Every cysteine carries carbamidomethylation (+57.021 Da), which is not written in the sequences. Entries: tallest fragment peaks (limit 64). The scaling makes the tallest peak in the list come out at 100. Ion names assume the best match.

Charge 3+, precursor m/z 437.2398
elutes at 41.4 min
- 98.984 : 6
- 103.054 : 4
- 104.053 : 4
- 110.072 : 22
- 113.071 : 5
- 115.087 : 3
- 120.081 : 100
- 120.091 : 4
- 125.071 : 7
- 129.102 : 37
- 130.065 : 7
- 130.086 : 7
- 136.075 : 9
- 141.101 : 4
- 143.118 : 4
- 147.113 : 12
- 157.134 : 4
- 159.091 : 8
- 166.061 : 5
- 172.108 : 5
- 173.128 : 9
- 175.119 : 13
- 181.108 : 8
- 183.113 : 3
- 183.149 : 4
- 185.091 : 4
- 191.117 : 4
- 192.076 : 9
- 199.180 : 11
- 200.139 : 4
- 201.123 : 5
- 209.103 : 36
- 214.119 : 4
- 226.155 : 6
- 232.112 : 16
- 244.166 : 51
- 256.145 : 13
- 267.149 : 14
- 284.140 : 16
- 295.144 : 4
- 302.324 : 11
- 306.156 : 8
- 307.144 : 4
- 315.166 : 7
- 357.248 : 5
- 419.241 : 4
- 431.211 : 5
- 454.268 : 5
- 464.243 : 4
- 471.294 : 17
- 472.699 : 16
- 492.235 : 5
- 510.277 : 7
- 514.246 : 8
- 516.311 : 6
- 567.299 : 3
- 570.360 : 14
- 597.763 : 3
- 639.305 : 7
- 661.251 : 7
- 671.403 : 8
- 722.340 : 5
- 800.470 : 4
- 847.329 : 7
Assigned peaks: y1 147.113 | y2 244.166 | y3 357.248 | y4 471.294 | y5 570.360 | y6 671.403 | b2 209.103 | b3 306.156 | b4 492.235 | b5 639.305 | y1-18 129.102 | y1-17 130.086 | y2-18 226.155 | y4-17 454.268 | y7-18 800.470 | b6-18 722.340 | a2 181.108 | a4 464.243 | internal TV-28 173.128 | internal TV-18 183.113 | internal TV 201.123 | internal VN 214.119 | internal PW-28 256.145 | internal PW 284.140 | internal TVN 315.166 | internal PWF 431.211 | imm H 110.072 | imm F 120.081 | imm W 159.091
Likeliest peptide: AHPWFTVNLPK (confidence 0.99)
Modified residues: none
Chemical formula: C64H92N16O14
Calculated monoisotopic mass: 1308.6979 Da
Share of listed intensity explained: 65%
Cleavages seen: 9 of 10
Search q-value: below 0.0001
Residues the ladder does not order: A1-H2

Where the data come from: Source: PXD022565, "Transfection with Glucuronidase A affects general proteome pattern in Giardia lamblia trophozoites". The sample was obtained from Giardia duodenalis assemblage B. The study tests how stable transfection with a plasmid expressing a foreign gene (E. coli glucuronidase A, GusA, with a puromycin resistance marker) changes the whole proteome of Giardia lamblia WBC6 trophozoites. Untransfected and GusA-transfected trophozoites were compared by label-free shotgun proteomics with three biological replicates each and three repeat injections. Experimental condition: strain: WBC6; material: trophozoites; genotype: wild type (untransfected); medium: modified TYI-S-33. The sample was digested using trypsin. Run on Q Exactive HF, fragmented with HCD.